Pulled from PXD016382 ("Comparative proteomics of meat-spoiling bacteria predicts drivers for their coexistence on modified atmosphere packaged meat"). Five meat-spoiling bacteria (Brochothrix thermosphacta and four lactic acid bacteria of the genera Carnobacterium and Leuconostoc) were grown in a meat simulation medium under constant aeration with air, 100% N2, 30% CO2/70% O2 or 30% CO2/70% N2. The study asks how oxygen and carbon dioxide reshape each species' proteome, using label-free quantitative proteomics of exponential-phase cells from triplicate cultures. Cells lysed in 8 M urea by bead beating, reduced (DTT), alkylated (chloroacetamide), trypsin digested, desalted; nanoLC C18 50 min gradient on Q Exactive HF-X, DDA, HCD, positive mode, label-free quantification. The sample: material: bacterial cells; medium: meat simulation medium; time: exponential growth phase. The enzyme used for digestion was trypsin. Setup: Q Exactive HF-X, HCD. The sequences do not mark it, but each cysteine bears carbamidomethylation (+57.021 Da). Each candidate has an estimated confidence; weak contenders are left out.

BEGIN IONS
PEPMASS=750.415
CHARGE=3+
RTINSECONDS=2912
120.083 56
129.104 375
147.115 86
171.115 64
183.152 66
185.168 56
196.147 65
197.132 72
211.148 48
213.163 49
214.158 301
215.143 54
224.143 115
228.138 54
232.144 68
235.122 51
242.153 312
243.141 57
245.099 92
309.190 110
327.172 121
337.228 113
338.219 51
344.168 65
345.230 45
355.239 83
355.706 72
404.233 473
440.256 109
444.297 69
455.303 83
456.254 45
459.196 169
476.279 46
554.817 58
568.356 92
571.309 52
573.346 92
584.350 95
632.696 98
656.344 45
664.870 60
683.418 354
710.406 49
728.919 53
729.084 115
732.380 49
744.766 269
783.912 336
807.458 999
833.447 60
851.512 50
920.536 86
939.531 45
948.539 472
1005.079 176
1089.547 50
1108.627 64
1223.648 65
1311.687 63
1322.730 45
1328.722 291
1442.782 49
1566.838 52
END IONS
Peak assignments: 232.144 -> y2+ +GR, 345.230 -> y3+ +I, 444.297 -> y4+ +V, 573.346 -> y5+ +E, 710.406 -> y6+ +H, 355.706 -> y6++, 807.458 -> y7+ +P, 404.233 -> y7++, 920.536 -> y8+ +I, 1108.627 -> y10+ +ST, 554.817 -> y10++, 1223.648 -> y11+ +D, 1322.730 -> y12+ +V, 783.912 -> y14++ +PM(ox), 833.447 -> y15++ +V, 455.303 -> b4+, 584.350 -> b5+ +E, 683.418 -> b6+ +V, 571.309 -> b10++, 1442.782 -> b13+ +STI, 338.219 -> b3-H2O+, 1311.687 -> b12-H2O+, 656.344 -> b12-H2O++, 729.084 -> prec-CH4SO+++, 171.115 -> internal IG, 183.152 -> internal IP-CO, 185.168 -> internal LV-CO, 197.132 -> internal VP, 211.148 -> internal IP, 213.163 -> internal LV, 215.143 -> internal TI, 228.138 -> internal NL, 235.122 -> internal PH, 245.099 -> internal PM(ox), 344.168 -> internal VPM(ox), 456.254 -> internal NLVE, 459.196 -> internal PM(ox)VD
Possible sequences:
* KNLVEVPM(ox)VDSTIPHEVIGR [secure, 99%]
Formula: C98H165N27O31S; Calculated mass: 2248.1886 Da; Cleavages seen: 13 of 19; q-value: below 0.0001; From protein: Small ribosomal subunit protein uS5 (rpsE, A0A2R7ZUI9); Position in protein: 69-88; Species: Carnobacterium divergens; Precursor neutral mass: 2248.223 Da; Order not fixed by the main ion series: K1-V4, P7-M8, S11-T12, G19-R20